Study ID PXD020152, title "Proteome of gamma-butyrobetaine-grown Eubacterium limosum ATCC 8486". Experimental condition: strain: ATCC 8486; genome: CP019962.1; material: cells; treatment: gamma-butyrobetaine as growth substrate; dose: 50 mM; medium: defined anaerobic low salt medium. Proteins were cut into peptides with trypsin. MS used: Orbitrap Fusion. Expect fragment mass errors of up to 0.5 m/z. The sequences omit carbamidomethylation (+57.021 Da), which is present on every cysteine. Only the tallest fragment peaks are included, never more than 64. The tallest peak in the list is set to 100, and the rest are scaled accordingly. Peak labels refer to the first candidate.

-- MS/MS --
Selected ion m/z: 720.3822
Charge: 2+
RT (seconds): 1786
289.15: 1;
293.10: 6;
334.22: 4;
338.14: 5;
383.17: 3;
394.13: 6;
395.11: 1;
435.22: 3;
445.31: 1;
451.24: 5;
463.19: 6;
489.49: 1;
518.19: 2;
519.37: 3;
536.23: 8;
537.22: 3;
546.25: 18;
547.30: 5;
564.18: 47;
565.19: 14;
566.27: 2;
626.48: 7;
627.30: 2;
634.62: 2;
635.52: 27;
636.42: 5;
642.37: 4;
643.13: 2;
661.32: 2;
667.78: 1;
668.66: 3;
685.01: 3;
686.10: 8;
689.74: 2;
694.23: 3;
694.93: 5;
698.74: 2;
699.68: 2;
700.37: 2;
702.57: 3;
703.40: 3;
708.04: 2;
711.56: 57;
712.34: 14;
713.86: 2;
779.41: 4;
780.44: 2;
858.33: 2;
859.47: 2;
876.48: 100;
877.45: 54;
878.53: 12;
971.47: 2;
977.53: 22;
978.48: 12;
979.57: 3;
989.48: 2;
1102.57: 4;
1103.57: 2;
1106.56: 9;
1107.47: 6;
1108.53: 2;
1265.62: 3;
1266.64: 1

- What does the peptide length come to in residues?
  It has 13 residues.

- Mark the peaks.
  y2 = 338.14, y3 = 451.24, y7 = 779.41, y8 = 876.48, y9 = 977.53, y10 = 1106.56, y11 2+ = 635.52, b3 = 334.22, b4 = 463.19, b5 = 564.18, b6 = 661.32, b10 = 989.48, b11 = 1102.57, b12 = 1265.62, b5-H2O = 546.25, b10-H2O = 971.47, a4 = 435.22, a5 = 536.23, prec-H2O 2+ = 711.56, b5 M+1 = 565.19, y7 M+1 = 780.44, y8 M+1 = 877.45, y9 M+1 = 978.48, b11 M+1 = 1103.57, y10 M+1 = 1107.47, b12 M+1 = 1266.64

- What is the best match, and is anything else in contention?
  GIYETPGGTILYR
Match probability: 99%
Competing matches: none found

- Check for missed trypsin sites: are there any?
  Missed cleavages: none.

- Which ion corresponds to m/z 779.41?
  You are looking at y7 at m/z 779.41, which corresponds to the last 7 residues (GGTILYR), charge 1+.